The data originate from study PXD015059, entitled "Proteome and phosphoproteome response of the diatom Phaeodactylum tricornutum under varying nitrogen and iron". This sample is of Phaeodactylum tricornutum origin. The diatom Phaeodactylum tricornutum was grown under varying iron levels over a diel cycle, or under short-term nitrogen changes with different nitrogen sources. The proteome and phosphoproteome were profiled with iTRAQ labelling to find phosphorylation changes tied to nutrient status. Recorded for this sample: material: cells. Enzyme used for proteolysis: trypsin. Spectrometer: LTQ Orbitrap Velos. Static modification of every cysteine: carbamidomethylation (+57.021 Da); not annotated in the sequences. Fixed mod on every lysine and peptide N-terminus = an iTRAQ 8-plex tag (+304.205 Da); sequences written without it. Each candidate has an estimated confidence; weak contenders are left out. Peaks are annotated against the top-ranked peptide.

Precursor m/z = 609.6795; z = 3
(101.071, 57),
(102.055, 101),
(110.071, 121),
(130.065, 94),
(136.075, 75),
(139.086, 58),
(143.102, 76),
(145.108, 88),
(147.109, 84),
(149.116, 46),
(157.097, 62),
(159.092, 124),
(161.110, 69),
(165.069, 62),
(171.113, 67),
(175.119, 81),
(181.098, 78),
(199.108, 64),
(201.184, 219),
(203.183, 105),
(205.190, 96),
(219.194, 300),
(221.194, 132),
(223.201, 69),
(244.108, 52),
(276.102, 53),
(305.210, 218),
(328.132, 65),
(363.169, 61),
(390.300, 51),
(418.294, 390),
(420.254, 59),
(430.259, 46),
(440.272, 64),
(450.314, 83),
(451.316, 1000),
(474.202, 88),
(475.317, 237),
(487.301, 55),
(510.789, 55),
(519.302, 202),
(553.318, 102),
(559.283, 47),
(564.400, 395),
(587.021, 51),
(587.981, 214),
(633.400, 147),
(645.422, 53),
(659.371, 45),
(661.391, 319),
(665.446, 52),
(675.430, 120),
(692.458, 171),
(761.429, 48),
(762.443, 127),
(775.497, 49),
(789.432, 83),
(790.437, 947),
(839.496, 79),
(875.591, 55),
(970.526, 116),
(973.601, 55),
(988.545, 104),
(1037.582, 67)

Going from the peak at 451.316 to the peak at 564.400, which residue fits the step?
Subtraction gives 113.084, which matches the residue mass of leucine or isoleucine (L/I) (113.084).

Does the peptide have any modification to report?
Yes. Reportable: oxidation on M7.

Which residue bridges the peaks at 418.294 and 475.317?
The difference is 57.023, which corresponds to glycine (G), residue mass 57.021.

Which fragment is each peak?
451.316: y1; 790.437: b4; 564.400: y2; 418.294: b1; 661.391: b3; 475.317: b2; 305.210: whole tag; 519.302: y6^2; 692.458: y3; 633.400: a3; 762.443: a4; 159.092: imm W; 675.430: y3-NH3; 970.526: b6-H2O; 988.545: b6; 102.055: imm E; 474.202: PTM[Oxidation]Q internal; 839.496: y4; 181.098: PT-H2O internal; 171.113: PT-CO internal; 1037.582: y6; 199.108: PT internal; 420.254: y4^2; 101.071: imm Q; 510.789: y6-NH3^2; 487.301: y6-CH4SO^2; 973.601: y6-CH4SO; 276.102: M[Oxidation]Q internal; 244.108: GW internal; 390.300: a1; 775.497: y4-CH4SO

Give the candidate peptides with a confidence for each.
LGWEPTM[Oxidation]QIK
Confidence: 99%

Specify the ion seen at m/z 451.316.
m/z 451.316 represents y1, namely the last residue (K), charge 1+.

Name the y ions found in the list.
y1, y2, y3, y4 and y6.